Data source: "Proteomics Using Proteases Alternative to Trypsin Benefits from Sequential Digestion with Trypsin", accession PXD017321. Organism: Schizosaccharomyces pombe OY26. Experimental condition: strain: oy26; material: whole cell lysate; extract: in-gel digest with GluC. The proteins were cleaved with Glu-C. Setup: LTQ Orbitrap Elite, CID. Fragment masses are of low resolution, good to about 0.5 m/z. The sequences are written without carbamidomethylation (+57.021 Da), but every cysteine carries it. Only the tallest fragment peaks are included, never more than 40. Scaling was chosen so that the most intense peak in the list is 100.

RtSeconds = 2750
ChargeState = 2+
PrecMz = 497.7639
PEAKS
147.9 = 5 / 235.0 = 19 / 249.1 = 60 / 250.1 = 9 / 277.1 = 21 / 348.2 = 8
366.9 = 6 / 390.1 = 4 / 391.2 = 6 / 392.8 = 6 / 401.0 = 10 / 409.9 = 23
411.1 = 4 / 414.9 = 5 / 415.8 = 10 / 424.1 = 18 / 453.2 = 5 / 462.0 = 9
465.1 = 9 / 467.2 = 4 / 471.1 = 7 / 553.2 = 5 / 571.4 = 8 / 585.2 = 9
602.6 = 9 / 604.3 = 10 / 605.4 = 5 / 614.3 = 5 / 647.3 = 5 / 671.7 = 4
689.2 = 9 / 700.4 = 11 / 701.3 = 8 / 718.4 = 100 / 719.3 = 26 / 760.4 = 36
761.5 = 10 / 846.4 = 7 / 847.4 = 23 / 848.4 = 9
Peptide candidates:
- YINKQLSE (0.99)
Explained intensity: 63% | Species: Schizosaccharomyces pombe | Observed mass: 993.513 Da | Residues the ladder does not order: Y1-I2, K4-Q5
Ion assignments:
* 235.0 = y2
* 249.1 = a2
* 277.1 = b2
* 348.2 = y3
* 391.2 = b3
* 604.3 = y5
* 647.3 = b5
* 700.4 = y6-H2O
* 718.4 = y6
* 719.3 = y6 iso1
* 760.4 = b6
* 761.5 = b6 iso1
* 847.4 = b7
* 848.4 = b7 iso1